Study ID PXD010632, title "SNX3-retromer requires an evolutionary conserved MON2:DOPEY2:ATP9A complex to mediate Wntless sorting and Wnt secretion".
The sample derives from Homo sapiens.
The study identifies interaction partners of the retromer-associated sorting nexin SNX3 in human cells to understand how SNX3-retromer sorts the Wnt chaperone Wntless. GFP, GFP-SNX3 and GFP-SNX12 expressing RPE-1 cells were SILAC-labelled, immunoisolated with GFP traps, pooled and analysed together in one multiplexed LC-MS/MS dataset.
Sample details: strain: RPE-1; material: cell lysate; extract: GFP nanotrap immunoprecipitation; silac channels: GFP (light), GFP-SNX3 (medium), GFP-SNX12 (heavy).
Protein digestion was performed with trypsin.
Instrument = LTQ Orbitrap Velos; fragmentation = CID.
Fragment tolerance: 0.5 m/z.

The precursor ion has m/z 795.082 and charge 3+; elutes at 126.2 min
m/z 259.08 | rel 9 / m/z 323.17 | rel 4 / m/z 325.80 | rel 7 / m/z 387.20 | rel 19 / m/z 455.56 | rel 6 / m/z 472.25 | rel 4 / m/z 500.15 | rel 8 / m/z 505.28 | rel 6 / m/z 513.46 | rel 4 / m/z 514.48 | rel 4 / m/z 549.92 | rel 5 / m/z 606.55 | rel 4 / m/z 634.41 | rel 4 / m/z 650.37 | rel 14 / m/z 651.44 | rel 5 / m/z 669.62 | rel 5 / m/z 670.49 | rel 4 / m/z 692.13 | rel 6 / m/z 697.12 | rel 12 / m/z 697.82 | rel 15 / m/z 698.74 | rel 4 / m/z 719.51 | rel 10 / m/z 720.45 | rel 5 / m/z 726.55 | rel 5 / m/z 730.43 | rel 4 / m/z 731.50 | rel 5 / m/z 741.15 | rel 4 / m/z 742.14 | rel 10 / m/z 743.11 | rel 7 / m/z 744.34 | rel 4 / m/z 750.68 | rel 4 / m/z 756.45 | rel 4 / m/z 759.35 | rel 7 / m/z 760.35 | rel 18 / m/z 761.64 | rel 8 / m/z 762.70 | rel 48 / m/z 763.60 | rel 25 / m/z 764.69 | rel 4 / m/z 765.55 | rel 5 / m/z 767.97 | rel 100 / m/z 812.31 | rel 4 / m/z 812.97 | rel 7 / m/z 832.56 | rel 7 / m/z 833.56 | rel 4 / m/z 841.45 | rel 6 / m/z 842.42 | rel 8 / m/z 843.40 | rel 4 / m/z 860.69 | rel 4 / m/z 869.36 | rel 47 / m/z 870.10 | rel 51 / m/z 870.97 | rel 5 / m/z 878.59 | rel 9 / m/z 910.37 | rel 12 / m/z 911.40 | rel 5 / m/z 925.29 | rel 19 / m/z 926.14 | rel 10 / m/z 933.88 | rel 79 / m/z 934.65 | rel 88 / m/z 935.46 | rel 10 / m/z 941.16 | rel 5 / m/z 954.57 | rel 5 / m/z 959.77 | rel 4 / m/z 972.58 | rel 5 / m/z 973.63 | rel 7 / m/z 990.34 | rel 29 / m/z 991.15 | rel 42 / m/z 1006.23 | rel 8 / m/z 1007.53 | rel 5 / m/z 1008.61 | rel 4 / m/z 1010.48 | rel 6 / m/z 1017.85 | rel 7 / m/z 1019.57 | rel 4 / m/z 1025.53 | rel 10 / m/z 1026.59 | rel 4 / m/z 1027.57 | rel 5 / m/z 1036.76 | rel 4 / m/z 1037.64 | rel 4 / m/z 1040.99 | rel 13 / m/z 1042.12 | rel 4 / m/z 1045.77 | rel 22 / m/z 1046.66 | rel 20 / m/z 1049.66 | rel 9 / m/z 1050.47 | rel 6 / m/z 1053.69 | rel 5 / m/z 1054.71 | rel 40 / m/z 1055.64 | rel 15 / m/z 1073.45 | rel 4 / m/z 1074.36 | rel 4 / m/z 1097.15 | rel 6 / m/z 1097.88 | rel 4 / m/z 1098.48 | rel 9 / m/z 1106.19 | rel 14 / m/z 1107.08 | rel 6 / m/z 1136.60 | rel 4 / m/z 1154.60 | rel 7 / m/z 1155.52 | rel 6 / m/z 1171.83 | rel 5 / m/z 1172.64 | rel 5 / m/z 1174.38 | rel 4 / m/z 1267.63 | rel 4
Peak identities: y16^2 (933.88), y13^2 (762.70), y15^2 (869.36), y18^2 (1054.71), y17^2 (990.34), y18-18^2 or b9 (1045.77), b3-17 (387.20), b6 (760.35), b19-18^2 (1106.19), y5 (650.37), y12^2 (719.51), y8 (1025.53), b18-18^2 (1049.66), b2-17 or b4^2 (259.08), y7 (878.59), b10-18 (1098.48), b4-17 (500.15), b7-17 (842.42), y9 (1154.60), y9 13C (1155.52), y6 (765.55), y5 13C (651.44), y10 (1267.63), y10^2 (634.41), y9-18 (1136.60), y8 13C (1026.59), b7-17 13C (843.40)
ID: QM(ox)QLENVSVALEFLDR(+10)ESIK(+8)
Confidence in the match: 0.99
Backbone bonds with an ion: 13 of 19 | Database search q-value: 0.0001 | Neutral mass: 2382.224 Da